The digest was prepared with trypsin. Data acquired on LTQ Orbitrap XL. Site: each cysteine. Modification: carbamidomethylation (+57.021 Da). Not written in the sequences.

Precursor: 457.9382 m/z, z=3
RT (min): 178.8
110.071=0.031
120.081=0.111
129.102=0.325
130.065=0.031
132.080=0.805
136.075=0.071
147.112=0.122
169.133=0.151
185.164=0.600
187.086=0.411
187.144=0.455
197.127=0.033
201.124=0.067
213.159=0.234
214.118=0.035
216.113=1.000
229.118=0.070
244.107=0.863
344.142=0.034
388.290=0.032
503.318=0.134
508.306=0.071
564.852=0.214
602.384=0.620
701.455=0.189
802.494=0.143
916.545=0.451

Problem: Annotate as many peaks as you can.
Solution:
- 129.10: y1-H2O
- 147.11: y1
- 185.16: internal LV-CO
- 201.12: internal TV
- 213.16: internal LV
- 214.12: internal VN
- 216.11: a2
- 244.11: b2
- 388.29: y3
- 503.32: y4
- 508.31: y9 2+
- 564.85: y10 2+
- 602.38: y5
- 701.46: y6
- 802.49: y7
- 916.55: y8

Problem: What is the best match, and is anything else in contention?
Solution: GWLVNTVVDKLK
Posterior probability: 0.99
Runners-up: none close

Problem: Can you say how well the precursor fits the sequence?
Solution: Error +0.4 ppm vs. calculated m/z 457.9380.